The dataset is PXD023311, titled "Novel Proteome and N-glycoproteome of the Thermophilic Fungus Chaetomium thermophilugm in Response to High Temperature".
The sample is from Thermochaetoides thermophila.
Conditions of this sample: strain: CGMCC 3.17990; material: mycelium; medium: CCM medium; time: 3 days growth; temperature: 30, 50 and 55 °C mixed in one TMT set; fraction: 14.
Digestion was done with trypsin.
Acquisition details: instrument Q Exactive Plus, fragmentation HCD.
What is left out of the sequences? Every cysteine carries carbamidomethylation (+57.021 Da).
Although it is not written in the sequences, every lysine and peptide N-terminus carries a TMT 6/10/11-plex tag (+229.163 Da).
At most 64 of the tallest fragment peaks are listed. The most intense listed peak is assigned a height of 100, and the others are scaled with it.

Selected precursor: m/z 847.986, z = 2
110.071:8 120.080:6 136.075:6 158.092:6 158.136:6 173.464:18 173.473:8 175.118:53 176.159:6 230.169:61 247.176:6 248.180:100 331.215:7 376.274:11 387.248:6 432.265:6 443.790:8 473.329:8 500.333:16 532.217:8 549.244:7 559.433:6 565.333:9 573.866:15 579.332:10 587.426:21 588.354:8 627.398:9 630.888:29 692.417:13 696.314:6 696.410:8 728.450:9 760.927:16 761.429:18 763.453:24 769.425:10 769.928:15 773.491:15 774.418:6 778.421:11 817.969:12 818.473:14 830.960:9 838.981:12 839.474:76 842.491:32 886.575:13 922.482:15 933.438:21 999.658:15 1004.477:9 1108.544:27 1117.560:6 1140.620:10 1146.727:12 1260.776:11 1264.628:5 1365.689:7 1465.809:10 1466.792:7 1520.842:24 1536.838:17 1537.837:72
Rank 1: KGELLFNMER
Match confidence: 99%
Alternatives: none
Formula: C70[13C]8H129N17[15N]2O20S; Monoisotopic mass: 1693.9591 Da; Bonds covered: 8 of 9; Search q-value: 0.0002; Organism: Chaetomium thermophilum
Fragment assignments: 175.118: y1, 549.244: y4, 696.314: y5, 922.482: y7, 1108.544: y9, 587.426: b1, 773.491: b3, 886.575: b4, 999.658: b5, 500.333: b5++, 1146.727: b6, 573.866: b6++, 1260.776: b7, 630.888: b7++, 696.410: b8++, 1520.842: b9, 760.927: b9++, 158.092: y1-NH3, 532.217: y4-NH3, 559.433: a1, 838.981: precursor-H2O++, 839.474: precursor-NH3++, 120.080: imm F, 230.169: intact tag, 761.429: b9++ isotope